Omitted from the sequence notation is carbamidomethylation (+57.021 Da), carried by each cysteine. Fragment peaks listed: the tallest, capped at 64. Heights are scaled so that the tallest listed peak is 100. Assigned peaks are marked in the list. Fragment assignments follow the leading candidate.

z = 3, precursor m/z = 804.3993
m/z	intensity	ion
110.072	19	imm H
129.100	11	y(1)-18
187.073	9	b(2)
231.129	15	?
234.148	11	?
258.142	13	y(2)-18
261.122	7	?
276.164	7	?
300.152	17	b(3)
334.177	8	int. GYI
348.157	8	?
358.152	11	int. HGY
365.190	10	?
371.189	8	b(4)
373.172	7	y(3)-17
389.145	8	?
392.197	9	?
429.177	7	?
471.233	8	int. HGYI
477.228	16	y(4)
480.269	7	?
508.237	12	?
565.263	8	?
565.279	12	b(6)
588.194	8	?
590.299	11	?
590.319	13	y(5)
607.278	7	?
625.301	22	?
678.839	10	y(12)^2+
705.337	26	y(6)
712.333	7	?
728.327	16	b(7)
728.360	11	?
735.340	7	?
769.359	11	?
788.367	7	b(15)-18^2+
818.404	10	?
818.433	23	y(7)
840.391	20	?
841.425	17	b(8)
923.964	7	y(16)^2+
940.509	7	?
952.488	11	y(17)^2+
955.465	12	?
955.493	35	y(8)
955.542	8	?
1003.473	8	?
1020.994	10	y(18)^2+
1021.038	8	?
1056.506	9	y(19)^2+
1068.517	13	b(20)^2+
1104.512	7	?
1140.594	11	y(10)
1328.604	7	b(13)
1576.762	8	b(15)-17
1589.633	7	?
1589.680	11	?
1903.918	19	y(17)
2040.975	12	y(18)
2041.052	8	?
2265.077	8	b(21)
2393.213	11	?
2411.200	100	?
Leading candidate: DAIAHGYIVDSEGKHIDISNEK
Match confidence: 99%
Calculated mass: 2410.1765 Da
Precursor error: -0.2 ppm
Intensity explained: 49%
Bonds covered: 17 of 21
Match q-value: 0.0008
Observed mass: 2410.176 Da
Order taken from the database: D1-A2, V9-D10, S11-E12, S19-N20

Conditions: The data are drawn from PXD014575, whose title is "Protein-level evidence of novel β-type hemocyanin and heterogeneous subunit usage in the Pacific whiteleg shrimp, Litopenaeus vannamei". Taxonomy: Penaeus vannamei. Sample conditions: material: hemolymph. The protease used was trypsin. Mass spectrometer: TripleTOF 5600.